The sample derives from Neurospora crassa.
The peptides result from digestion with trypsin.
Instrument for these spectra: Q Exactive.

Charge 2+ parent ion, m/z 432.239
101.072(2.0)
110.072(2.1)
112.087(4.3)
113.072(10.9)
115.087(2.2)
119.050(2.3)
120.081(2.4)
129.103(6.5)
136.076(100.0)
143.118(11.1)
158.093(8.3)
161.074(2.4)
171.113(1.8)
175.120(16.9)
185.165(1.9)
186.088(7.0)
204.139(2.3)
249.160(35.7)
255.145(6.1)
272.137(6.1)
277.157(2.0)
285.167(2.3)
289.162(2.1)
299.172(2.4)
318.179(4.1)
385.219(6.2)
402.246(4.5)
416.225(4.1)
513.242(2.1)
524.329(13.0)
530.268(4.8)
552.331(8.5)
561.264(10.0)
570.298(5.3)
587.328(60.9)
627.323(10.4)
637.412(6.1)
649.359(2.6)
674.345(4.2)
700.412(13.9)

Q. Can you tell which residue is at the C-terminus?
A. R, that is, arginine.

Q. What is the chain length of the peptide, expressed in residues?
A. The peptide is 7 residues long.

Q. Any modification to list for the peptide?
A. None.

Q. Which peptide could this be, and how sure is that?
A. YLGQLNR 0.99

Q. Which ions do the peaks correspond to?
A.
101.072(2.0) Imm-Q
110.072(2.1) ?
112.087(4.3) Imm-R-NH3
113.072(10.9) ?
115.087(2.2) ?
119.050(2.3) ?
120.081(2.4) ?
129.103(6.5) ?
136.076(100.0) Imm-Y
143.118(11.1) internal-LG-CO
158.093(8.3) y1-NH3
161.074(2.4) ?
171.113(1.8) internal-LG
175.120(16.9) y1
185.165(1.9) ?
186.088(7.0) internal-GQ
204.139(2.3) ?
249.160(35.7) a2
255.145(6.1) ?
272.137(6.1) y2-NH3
277.157(2.0) b2
285.167(2.3) ?
289.162(2.1) y2
299.172(2.4) internal-LGQ
318.179(4.1) ?
385.219(6.2) y3-NH3
402.246(4.5) y3
416.225(4.1) ?
513.242(2.1) ?
524.329(13.0) ?
530.268(4.8) ?
552.331(8.5) ?
561.264(10.0) ?
570.298(5.3) y5-NH3
587.328(60.9) y5
627.323(10.4) ?
637.412(6.1) ?
649.359(2.6) ?
674.345(4.2) ?
700.412(13.9) y6

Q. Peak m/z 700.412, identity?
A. The annotation at m/z 700.412 is y6, which stands for the last 6 residues (LGQLNR), charge 1+.

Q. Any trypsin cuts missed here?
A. No missed cleavages.

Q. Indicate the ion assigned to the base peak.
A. The signal at m/z 136.076 corresponds to Imm-Y, namely the immonium ion of tyrosine.

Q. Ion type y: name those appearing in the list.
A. y1, y2, y3, y5 and y6.